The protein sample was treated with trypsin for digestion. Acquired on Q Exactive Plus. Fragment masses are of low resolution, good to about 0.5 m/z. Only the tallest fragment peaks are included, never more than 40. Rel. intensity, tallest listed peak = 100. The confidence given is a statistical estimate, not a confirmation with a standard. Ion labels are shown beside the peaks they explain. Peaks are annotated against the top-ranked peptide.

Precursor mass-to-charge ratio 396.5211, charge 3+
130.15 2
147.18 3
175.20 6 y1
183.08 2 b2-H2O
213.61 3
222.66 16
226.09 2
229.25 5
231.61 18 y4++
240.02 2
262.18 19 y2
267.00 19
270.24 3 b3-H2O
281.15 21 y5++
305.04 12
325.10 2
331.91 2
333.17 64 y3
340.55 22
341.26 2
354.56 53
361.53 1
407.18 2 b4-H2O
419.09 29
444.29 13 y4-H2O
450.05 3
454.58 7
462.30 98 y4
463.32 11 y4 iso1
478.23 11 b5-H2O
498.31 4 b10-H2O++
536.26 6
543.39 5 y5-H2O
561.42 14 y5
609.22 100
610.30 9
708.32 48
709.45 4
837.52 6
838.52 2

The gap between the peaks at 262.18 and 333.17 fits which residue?
The match is alanine (A): gap 70.99, residue mass 71.04.

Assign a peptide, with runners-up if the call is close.
EASHAMVEASR (99%)

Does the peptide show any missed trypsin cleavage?
There are none.

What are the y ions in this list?
y1, y2, y3, y4 and y5.